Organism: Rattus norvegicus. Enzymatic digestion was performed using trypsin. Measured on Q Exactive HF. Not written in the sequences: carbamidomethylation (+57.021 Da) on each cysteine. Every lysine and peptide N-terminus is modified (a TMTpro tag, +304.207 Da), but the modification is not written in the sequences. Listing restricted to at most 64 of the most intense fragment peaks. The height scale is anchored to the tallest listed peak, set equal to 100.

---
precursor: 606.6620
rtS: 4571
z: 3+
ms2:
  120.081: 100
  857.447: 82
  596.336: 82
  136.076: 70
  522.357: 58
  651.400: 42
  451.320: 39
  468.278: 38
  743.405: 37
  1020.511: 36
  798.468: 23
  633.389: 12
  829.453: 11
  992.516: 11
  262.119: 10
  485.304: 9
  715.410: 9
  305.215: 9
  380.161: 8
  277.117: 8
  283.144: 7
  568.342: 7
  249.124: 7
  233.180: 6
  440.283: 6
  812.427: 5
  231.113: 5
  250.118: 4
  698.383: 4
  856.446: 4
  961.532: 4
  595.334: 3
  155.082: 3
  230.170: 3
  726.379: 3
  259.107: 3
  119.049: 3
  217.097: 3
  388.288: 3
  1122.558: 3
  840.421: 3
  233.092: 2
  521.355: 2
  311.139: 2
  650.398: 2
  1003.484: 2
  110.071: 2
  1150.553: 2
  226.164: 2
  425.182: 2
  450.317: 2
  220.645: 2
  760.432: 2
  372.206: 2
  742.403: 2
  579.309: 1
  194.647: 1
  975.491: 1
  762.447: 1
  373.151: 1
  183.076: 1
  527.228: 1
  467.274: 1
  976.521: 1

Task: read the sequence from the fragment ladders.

The neutral mass of the precursor (m/z 606.6620, 3+) is 1816.964 Da.

We read the y series from the C-terminus, starting from water plus a proton (19.018):
y1 451.320: +432.302 = K(+304.21)
y2 522.357: +71.037 = A
y3 651.400: +129.043 = E
y4 798.468: +147.068 = F
y5 961.532: +163.064 = Y
Final y -> MH+: 856.44 = residues left unassigned

The b-ion series, read from the N-terminus, with a start of 1.007 (one proton):
b1 468.278: +467.271 = Y with the terminal +304.21
b2 596.336: +128.058 = Q
b3 743.405: +147.069 = F
b4 857.447: +114.042 = N
b5 1020.511: +163.064 = Y

The spectrum is assigned to YQFNYFEAK, calculated mass 1816.965 Da.

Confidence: secure, 99%
Labelled peaks: 451.320 y1; 226.164 y1^2+; 522.357 y2; 651.400 y3; 798.468 y4; 961.532 y5; 468.278 b1; 596.336 b2; 743.405 b3; 857.447 b4; 1020.511 b5; 633.389 y3-18; 579.309 b2-17; 726.379 b3-17; 840.421 b4-17; 1003.484 b5-17; 1150.553 b6-17; 440.283 a1; 568.342 a2; 715.410 a3; 829.453 a4; 992.516 a5; 249.124 FE-28 internal; 259.107 FE-18 internal; 262.119 FN internal; 277.117 FE internal; 283.144 YF-28 internal; 311.139 YF internal; 425.182 FNY internal; 120.081 F immonium; 136.076 Y immonium; 305.215 cleaved tag